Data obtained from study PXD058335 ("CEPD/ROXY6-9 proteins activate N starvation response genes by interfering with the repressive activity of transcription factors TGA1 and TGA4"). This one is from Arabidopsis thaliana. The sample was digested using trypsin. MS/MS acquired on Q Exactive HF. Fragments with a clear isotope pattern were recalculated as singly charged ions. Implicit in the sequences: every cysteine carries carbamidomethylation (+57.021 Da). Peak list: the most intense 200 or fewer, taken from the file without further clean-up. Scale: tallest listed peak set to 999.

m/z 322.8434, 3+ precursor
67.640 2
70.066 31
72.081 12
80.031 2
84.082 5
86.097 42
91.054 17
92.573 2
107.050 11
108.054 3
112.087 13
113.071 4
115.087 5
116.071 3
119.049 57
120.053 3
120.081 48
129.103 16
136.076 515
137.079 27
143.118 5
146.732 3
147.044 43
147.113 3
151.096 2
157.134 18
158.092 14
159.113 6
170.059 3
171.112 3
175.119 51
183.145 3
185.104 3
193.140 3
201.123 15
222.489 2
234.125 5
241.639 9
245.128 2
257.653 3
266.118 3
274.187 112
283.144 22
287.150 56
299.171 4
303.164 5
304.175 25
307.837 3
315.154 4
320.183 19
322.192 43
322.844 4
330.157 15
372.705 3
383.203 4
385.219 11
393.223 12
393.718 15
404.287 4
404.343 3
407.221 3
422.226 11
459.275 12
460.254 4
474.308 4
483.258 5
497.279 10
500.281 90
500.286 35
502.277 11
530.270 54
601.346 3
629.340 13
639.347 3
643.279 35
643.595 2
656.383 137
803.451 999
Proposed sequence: YFRPEVR (99%)
Explained intensity: 79%
Bond coverage: 5 of 6
Measured neutral mass: 965.508 Da
Residues whose order the peaks leave open: P4-E5
Ions assigned: 175.119 = y1, 274.187 = y2, 500.281 = y4, 656.383 = y5, 803.451 = y6, 234.125 = b3^2+, 158.092 = y1-NH3, 385.219 = y3-H2O, 483.258 = y4-NH3, 241.639 = y4-H2O^2+, 320.183 = y5-NH3^2+, 393.223 = y6-H2O^2+, 393.718 = y6-NH3^2+, 283.144 = a2, 322.844 = parent^3+, 304.175 = FR internal, 383.203 = RPE internal, 530.270 = FRPE internal, 70.066 = imm P, 72.081 = imm V, 112.087 = imm R-NH3, 120.081 = imm F, 136.076 = imm Y, 137.079 = imm Y isotope